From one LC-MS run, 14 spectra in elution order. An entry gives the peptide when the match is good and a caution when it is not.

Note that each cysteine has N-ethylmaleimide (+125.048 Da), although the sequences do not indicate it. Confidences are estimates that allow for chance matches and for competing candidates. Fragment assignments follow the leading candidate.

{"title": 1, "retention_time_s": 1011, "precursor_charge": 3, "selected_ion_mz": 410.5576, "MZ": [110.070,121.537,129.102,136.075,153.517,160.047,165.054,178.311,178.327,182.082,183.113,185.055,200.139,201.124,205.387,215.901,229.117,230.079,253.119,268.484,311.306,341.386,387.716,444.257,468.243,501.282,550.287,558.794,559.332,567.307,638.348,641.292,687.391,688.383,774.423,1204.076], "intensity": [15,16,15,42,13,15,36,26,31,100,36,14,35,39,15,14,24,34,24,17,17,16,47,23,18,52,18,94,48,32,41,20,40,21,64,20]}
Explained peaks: 559.332 (y5), 687.391 (y6 +Q), 774.423 (y7 +S), 387.716 (y7 2+), 444.257 (y8 2+ +L), 501.282 (y9 2+ +N), 558.794 (y10 2+ +D), 229.117 (b2 +LD), 129.102 (y1-H2O), 201.124 (a2)
Assignment: LDNLSQGAQRK - 0.99

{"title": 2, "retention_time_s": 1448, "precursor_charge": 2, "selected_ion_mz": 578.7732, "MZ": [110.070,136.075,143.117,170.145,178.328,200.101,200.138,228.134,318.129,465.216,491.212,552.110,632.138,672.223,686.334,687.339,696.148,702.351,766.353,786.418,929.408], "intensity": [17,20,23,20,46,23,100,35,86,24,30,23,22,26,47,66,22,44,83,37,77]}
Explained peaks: -
Assignment: not identified

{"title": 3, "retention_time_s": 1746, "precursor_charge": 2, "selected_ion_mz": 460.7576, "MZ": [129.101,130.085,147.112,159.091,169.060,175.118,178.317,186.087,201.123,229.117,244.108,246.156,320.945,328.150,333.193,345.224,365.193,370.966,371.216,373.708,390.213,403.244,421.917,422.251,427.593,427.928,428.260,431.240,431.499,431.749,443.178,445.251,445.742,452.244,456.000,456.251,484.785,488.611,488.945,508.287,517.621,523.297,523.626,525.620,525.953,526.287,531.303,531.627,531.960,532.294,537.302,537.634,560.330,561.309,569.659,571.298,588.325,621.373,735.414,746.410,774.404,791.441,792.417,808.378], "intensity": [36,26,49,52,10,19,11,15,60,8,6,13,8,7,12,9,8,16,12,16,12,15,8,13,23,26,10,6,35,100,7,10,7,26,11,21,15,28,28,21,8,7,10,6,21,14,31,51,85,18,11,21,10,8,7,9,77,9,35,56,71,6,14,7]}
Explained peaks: 147.112 (y1 +K), 333.193 (y2 +W), 390.213 (y3 +G), 403.244 (b3 +RFV), 531.303 (b4 +Q), 588.325 (b5 +G), 774.404 (b6 +W), 129.101 (y1-H2O), 130.085 (y1-NH3), 571.298 (b5-NH3), 560.330 (a5), 746.410 (a6), 452.244 (precursor-NH3 2+), 159.091 (W immonium)
Assignment: RFVQGWK - 0.35; else something else - 0.65
Likely co-fragmented peptide: GQNLYVAR, 2+, precursor 460.75. Ions: 175.118 (y1), 186.087 (b2), 246.156 (y2), 345.224 (y3), 508.287 (y4), 621.373 (y5), 735.414 (y6)

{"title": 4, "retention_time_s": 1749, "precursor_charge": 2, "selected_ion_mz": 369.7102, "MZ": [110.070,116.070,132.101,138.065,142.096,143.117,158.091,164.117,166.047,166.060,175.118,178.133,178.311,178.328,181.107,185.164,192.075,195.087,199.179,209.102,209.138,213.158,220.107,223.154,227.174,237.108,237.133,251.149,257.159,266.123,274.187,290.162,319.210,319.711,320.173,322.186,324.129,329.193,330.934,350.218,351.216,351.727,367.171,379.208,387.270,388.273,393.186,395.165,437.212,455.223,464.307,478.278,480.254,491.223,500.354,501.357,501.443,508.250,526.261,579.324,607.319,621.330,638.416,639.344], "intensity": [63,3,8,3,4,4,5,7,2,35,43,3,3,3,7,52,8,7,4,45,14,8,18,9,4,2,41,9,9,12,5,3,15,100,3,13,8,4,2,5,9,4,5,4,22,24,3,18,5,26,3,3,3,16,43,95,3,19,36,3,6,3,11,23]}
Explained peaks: 132.101 (y1 +L), 455.223 (y4 +HGE), 526.261 (y5 +A), 639.344 (y6 +I), 320.173 (y6 2+), 213.158 (b2 +VI), 478.278 (b5 +AHG), 607.319 (b6 +E), 437.212 (y4-H2O), 508.250 (y5-H2O), 621.330 (y6-H2O), 185.164 (a2), 579.324 (a6), 266.123 (int. AHG), 322.186 (int. IAH), 324.129 (int. HGE), 379.208 (int. IAHG), 395.165 (int. AHGE), 110.070 (H immonium)
Assignment: VIAHGEL - 0.65; else something else - 0.35

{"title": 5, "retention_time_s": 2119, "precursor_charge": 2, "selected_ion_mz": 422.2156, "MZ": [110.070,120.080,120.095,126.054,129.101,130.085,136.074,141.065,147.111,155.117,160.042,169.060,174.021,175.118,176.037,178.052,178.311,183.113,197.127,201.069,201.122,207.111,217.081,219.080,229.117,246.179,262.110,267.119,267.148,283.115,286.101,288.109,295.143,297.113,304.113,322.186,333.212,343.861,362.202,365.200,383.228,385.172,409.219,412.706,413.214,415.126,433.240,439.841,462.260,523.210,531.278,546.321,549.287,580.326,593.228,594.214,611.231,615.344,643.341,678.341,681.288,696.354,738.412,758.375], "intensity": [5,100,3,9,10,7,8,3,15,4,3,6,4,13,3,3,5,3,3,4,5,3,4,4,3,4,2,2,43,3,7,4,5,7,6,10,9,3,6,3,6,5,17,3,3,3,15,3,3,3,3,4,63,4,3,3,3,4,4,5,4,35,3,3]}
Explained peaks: 147.111 (y1 +K), 246.179 (y2 +V), 333.212 (y3 +S), 462.260 (y4 +E), 549.287 (y5 +S), 696.354 (y6 +F), 295.143 (b2 +FF), 129.101 (y1-H2O), 130.085 (y1-NH3), 531.278 (y5-H2O), 678.341 (y6-H2O), 267.148 (a2), 413.214 (precursor-H2O 2+), 217.081 (int. SE), 286.101 (int. SES-H2O), 304.113 (int. SES), 120.080 (F immonium)
Assignment: FFSESVK - 0.95

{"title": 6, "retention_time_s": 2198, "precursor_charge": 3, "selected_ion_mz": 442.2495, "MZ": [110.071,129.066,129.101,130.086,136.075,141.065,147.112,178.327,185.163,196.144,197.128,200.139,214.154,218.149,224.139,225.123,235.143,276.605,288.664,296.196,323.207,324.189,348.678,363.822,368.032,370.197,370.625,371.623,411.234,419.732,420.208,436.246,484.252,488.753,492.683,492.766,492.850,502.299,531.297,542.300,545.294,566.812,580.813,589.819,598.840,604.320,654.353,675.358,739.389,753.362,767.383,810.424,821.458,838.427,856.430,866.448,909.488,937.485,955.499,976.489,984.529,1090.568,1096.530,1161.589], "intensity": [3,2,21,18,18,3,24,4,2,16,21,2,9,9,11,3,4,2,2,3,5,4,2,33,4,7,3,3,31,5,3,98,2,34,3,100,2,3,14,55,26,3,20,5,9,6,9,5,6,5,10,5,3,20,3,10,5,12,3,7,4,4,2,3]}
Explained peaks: 147.112 (y1 +K), 218.149 (y2 +A), 502.299 (y5 +GNL), 821.458 (y7 +YR), 411.234 (y7 2+), 984.529 (y8 +Y), 492.766 (y8 2+), 542.300 (y9 2+ +V), 598.840 (y10 2+ +L), 589.819 (b10 2+), 129.101 (y1-H2O), 130.086 (y1-NH3), 200.139 (y2-H2O), 484.252 (y8-NH3 2+), 224.139 (b2-H2O), 225.123 (b2-NH3), 323.207 (b3-H2O), 324.189 (b3-NH3), 976.489 (b8-H2O), 488.753 (b8-H2O 2+), 1090.568 (b9-NH3), 545.294 (b9-H2O 2+), 1161.589 (b10-NH3), 580.813 (b10-H2O 2+), 214.154 (a2), 436.246 (precursor-H2O 3+), 136.075 (Y immonium)
Assignment: QLVYYRGNLAK - 0.99

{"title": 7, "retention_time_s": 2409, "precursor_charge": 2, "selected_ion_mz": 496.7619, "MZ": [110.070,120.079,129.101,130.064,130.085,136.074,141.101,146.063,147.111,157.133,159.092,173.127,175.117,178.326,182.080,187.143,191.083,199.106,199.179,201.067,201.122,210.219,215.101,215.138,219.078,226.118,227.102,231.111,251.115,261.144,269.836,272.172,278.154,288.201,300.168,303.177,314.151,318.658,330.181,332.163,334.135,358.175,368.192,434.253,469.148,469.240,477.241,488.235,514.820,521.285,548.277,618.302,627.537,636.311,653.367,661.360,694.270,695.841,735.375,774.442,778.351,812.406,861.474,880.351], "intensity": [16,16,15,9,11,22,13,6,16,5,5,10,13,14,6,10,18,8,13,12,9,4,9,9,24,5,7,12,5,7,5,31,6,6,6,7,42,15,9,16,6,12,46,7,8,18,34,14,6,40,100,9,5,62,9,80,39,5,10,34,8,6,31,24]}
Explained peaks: 175.117 (y1 +R), 477.241 (y4 +TNS), 548.277 (y5 +A), 661.360 (y6 +L), 774.442 (y7 +I), 861.474 (y8 +S), 219.078 (b2 +MS), 332.163 (b3 +I), 201.067 (b2-H2O), 314.151 (b3-H2O), 191.083 (a2)
Assignment: MSILATNSR - 0.95

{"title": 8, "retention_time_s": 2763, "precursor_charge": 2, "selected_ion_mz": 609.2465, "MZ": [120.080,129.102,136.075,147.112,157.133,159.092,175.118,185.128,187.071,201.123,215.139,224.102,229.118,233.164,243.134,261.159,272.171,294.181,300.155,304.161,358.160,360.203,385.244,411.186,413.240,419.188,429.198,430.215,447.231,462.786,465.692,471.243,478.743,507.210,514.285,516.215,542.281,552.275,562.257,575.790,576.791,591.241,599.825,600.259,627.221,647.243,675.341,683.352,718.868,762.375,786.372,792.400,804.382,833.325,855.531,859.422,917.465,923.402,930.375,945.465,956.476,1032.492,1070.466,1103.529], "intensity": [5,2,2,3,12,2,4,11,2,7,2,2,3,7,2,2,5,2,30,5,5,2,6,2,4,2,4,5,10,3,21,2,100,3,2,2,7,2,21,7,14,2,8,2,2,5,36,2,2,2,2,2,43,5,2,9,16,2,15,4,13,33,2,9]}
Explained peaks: 175.118 (y1 +R), 304.161 (y2 +E), 419.188 (y3 +D), 647.243 (y4 +C), 833.325 (y5 +W), 930.375 (y6 +P), 465.692 (y6 2+), 516.215 (y7 2+ +T), 187.071 (b2 +EG), 507.210 (y7-H2O 2+), 159.092 (W immonium)
Assignment: EGTPWCDER - 0.90

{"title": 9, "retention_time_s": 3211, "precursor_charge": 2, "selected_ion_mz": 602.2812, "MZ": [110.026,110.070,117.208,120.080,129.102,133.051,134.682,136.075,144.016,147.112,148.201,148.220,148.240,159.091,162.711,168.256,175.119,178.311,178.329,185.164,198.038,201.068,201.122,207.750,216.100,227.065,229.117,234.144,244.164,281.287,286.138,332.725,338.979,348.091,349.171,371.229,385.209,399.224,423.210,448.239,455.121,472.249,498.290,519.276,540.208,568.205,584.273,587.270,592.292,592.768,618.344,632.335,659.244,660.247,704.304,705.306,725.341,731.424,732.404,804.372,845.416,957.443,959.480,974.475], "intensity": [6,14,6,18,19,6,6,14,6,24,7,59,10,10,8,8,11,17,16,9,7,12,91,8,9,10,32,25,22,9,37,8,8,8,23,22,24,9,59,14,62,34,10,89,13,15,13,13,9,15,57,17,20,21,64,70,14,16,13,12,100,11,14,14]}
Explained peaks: 147.112 (y1 +K), 234.144 (y2 +S), 349.171 (y3 +D), 448.239 (y4 +V), 519.276 (y5 +A), 618.344 (y6 +V), 731.424 (y7 +L), 959.480 (y8 +C), 129.102 (y1-H2O), 227.065 (b2-H2O), 455.121 (b3-H2O), 568.205 (b4-H2O), 286.138 (int. AVD), 385.209 (int. VAVD)
Assignment: EDCLVAVDSK - 0.99

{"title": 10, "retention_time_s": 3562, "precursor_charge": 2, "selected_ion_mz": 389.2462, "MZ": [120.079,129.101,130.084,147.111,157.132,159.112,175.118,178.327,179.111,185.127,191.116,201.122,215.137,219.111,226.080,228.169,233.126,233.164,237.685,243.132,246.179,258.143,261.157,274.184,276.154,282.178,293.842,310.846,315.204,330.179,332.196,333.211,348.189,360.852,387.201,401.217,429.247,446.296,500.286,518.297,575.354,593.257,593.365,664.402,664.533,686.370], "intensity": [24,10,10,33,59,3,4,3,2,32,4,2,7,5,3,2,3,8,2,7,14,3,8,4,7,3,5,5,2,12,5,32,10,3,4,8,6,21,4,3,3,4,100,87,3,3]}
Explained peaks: 147.111 (y1 +K), 246.179 (y2 +V), 333.211 (y3 +S), 446.296 (y4 +L), 593.365 (y5 +F), 664.402 (y6 +A), 185.127 (b2 +LA), 332.196 (b3 +F), 129.101 (y1-H2O), 130.084 (y1-NH3), 228.169 (y2-H2O), 315.204 (y3-H2O), 215.137 (y4-NH3 2+), 575.354 (y5-H2O), 157.132 (a2), 191.116 (int. AF-CO), 201.122 (int. LS), 219.111 (int. AF), 233.164 (int. FL-CO), 261.157 (int. FL), 330.179 (int. FLS-H2O), 348.189 (int. FLS), 120.079 (F immonium)
Assignment: LAFLSVK - 0.95

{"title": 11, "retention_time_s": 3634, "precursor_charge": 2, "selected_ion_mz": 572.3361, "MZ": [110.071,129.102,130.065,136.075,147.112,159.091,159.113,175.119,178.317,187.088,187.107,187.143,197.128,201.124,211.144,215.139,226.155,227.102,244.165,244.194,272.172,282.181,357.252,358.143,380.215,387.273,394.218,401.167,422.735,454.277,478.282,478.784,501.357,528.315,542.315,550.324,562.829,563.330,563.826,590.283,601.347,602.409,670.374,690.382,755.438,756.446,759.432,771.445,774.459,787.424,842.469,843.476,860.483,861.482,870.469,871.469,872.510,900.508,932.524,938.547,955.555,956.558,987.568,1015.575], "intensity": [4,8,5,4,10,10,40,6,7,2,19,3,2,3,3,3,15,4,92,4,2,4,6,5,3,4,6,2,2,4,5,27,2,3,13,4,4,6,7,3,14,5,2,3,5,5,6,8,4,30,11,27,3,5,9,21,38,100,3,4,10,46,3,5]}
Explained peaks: 147.112 (y1 +K), 244.165 (y2 +P), 357.252 (y3 +L), 272.172 (y4 2+ +W), 987.568 (y8), 454.277 (b4), 601.347 (b5 +F), 787.424 (b6 +W), 394.218 (b6 2+), 900.508 (b7 +L), 129.102 (y1-H2O), 226.155 (y2-H2O), 759.432 (a6), 872.510 (a7), 563.330 (precursor-H2O 2+), 563.826 (precursor-NH3 2+), 197.128 (int. PV), 211.144 (int. LP), 159.091 (W immonium)
Assignment: RTPVFWLPK - 0.90

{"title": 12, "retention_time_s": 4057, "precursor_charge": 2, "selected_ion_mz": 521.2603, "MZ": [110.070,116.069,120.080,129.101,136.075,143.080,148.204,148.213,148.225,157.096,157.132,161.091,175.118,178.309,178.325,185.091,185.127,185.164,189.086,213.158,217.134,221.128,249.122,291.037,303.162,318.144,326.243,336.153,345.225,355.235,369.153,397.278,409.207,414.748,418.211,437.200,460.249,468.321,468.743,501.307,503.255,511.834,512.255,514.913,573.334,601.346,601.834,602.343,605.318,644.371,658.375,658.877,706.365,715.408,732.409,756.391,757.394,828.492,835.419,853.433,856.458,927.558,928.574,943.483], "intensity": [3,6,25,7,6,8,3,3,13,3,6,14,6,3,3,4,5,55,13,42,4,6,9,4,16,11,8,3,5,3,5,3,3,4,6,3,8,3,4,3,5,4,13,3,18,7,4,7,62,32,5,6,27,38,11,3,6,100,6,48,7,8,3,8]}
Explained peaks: -
Assignment: unassigned
Some peaks fit a peptide that may have been co-isolated: IVLAALDAVR, 2+, precursor 520.83. Ions: 175.118 (y1), 213.158 (b2), 326.243 (b3), 345.225 (y3), 397.278 (b4), 460.249 (y4), 468.321 (b5), 573.334 (y5), 644.371 (y6), 715.408 (y7), 828.492 (y8), 927.558 (y9)

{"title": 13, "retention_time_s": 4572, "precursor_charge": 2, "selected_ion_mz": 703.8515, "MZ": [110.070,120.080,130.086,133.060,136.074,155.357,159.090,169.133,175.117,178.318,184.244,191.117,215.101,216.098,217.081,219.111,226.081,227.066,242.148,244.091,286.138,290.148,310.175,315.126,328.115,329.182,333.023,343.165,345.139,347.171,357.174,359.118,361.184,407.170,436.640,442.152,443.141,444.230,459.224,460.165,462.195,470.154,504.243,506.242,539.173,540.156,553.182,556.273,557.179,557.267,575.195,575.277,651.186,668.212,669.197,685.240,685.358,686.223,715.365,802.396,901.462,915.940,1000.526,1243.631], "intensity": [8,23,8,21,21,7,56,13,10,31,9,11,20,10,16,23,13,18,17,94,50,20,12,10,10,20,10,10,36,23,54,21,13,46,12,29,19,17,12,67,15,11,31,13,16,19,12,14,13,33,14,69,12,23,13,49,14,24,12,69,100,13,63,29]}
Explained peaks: 310.175 (y2 +YK), 715.365 (y5 +LYE), 802.396 (y6 +S), 901.462 (y7 +V), 1000.526 (y8 +V), 1243.631 (y10 +GW), 407.170 (b3 +YGW), 506.242 (b4 +V), 130.086 (y1-NH3), 136.074 (Y immonium), 159.090 (W immonium)
Assignment: YGWVVSLYEYK - 0.95

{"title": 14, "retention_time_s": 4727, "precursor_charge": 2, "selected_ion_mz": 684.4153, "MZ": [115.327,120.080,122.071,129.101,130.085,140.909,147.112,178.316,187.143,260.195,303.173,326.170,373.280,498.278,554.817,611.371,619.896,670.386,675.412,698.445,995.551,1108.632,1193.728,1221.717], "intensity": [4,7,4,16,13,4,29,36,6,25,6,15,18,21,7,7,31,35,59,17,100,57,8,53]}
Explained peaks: 147.112 (y1 +K), 260.195 (y2 +L), 373.280 (y3 +I), 698.445 (y6 +PLD), 619.896 (y11 2+), 670.386 (b6), 995.551 (b9 +PLD), 498.278 (b9 2+), 1108.632 (b10 +I), 554.817 (b10 2+), 1221.717 (b11 +L), 611.371 (b11 2+), 129.101 (y1-H2O), 130.085 (y1-NH3), 1193.728 (a11), 675.412 (precursor-H2O 2+), 326.170 (int. PLD)
Assignment: ERTGILPLDILK - 0.90

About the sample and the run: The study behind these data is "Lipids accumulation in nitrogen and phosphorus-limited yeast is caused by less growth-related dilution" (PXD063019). Organisms in this study: Yarrowia lipolytica and Rhodotorula toruloides. The sample: strain: IFO0880; material: cells; method: label-free data-dependent acquisition, Orbitrap Fusion Lumos. The enzyme used for digestion was trypsin. How were the ions fragmented? By HCD.